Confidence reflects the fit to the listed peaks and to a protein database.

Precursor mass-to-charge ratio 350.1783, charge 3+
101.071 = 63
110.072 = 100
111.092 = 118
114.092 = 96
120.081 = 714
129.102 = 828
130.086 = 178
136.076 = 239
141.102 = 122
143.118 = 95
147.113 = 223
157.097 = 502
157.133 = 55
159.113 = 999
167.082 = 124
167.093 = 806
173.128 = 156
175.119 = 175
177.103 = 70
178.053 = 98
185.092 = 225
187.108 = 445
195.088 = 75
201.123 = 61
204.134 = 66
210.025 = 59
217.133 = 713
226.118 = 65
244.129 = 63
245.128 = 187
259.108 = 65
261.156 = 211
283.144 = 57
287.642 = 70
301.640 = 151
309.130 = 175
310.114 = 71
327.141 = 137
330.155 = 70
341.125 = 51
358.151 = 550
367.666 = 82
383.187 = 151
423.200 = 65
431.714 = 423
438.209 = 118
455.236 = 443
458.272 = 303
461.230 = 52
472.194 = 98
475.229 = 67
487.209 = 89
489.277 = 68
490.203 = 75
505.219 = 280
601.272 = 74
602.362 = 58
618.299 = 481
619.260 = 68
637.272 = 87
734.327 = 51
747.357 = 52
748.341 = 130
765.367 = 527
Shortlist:
- VSPFYH[+57.0215]NK [0.90]
Mods: carbamidomethylation on H6
Molecular formula: C49H69N13O13
Calculated monoisotopic mass: 1047.5138 Da
Intensity explained: 72%
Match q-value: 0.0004
Order taken from the database: none
Peak labels: 110.07 is H immonium; 120.08 is F immonium; 129.10 is y(1)-H2O; 130.09 is y(1)-NH3; 136.08 is Y immonium; 147.11 is y(1); 157.10 is internal SP-CO; 159.11 is a(2); 167.08 is internal SP-H2O; 185.09 is internal SP; 187.11 is b(2); 217.13 is internal PF-CO; 244.13 is y(2)-NH3; 245.13 is internal PF; 261.16 is y(2); 309.13 is internal H[+57.0215]N; 330.16 is internal YH[+57.0215]-CO; 358.15 is internal YH[+57.0215]; 383.19 is y(5)++; 423.20 is y(6)-NH3++; 431.71 is y(6)++; 438.21 is y(3)-NH3; 455.24 is y(3); 472.19 is internal YH[+57.0215]N; 475.23 is y(7)++; 505.22 is internal FYH[+57.0215]; 601.27 is y(4)-NH3; 618.30 is y(4); 619.26 is internal FYH[+57.0215]N; 748.34 is y(5)-NH3; 765.37 is y(5)

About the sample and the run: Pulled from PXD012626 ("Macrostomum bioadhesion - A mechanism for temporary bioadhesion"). Source organism: Macrostomum lignano. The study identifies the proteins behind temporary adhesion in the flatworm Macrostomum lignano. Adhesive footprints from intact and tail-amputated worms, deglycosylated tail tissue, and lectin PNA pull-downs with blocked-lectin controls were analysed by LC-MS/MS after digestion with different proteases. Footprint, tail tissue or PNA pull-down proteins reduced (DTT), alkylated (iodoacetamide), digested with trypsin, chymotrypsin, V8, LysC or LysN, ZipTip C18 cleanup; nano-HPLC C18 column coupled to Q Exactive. Sample conditions: strain: DV1; material: adhesive footprints. enzyme=trypsin. Spectra from Q Exactive, fragmentation method HCD.